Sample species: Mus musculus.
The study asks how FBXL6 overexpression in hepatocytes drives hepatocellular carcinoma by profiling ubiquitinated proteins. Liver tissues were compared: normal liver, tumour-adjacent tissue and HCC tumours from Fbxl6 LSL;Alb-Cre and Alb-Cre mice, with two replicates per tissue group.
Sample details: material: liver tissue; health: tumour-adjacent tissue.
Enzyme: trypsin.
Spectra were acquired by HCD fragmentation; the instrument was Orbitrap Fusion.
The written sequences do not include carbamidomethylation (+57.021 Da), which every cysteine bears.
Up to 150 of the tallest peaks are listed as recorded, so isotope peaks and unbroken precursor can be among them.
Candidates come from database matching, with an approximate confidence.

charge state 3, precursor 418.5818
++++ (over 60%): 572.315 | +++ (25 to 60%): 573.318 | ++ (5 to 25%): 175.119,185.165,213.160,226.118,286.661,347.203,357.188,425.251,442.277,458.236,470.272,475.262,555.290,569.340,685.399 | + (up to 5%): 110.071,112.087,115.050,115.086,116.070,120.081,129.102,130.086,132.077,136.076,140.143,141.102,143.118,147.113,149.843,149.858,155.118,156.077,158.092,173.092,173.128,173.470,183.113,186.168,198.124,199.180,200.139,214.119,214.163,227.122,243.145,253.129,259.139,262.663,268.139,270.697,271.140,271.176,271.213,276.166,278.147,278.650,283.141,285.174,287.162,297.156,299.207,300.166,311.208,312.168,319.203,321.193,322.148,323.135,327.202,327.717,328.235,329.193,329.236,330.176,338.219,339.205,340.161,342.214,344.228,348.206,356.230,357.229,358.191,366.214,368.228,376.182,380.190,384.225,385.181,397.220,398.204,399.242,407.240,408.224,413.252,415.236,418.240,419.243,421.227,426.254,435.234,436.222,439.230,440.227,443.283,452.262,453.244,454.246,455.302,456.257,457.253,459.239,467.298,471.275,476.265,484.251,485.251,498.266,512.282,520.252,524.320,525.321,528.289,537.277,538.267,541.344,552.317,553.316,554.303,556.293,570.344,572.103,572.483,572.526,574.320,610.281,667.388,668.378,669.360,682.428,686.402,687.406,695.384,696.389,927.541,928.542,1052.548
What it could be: {"IVNK(+114.04)IPQATR": "near certain"}
Modified residues: a diglycine remnant of ubiquitin on K4; Calculated monoisotopic mass: 1252.7252 Da; Error: -1.3 ppm; Explained intensity: 74%; Cleavages seen: 8 of 9; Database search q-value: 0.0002; Source protein: Apolipoprotein L 9b (Apol9b, Q8C7I4); Protein positions: 181-190; Taxon: Mus musculus; Neutral mass: 1252.724 Da
Identified fragments: 112.087 [Imm-R-17]; 158.092 [y(1)-17]; 173.092 [int AT]; 175.119 [y(1)]; 185.165 [a(2)]; 186.168 [a(2) M+1]; 198.124 [int PQ-28]; 213.160 [b(2)]; 214.119 [int VN]; 214.163 [b(2) M+1]; 226.118 [int PQ]; 227.122 [int PQ M+1]; 259.139 [y(2)-17]; 276.166 [y(2)]; 278.147 [y(5)-17^2+]; 278.650 [y(5)-17^2+ M+1]; 285.174 [b(4)^2+]; 286.661 [y(5)^2+]; 287.162 [y(5)^2+ M+1]; 297.156 [int PQA]; 299.207 [a(3)]; 327.202 [b(3)]; 328.235 [int K(+114.04)I-28]; 329.193 [y(3)-18]; 329.236 [int K(+114.04)I-28 M+1]; 330.176 [y(3)-17]; 339.205 [int IPQ]; 347.203 [y(3)]; 348.206 [y(3) M+1]; 356.230 [int K(+114.04)I]; 357.188 [int NK(+114.04)]; 358.191 [int NK(+114.04) M+1]; 398.204 [int PQAT]; 456.257 [int VNK(+114.04)]; 457.253 [y(4)-18]; 458.236 [y(4)-17]; 459.239 [y(4)-17 M+1]; 470.272 [int NK(+114.04)I]; 471.275 [int NK(+114.04)I M+1]; 475.262 [y(4)]; 476.265 [y(4) M+1]; 541.344 [a(4)]; 552.317 [b(4)-17]; 553.316 [b(4)-17 M+1]; 554.303 [y(5)-18]; 555.290 [y(5)-17]; 556.293 [y(5)-17 M+1]; 569.340 [b(4)]; 570.344 [b(4) M+1]; 572.315 [y(5)]; 573.318 [y(5) M+1]; 574.320 [y(5) M+2]; 667.388 [y(6)-18]; 668.378 [y(6)-17]; 682.428 [b(5)]; 685.399 [y(6)]; 686.402 [y(6) M+1]; 687.406 [y(6) M+2]; 927.541 [y(7)]; 928.542 [y(7) M+1]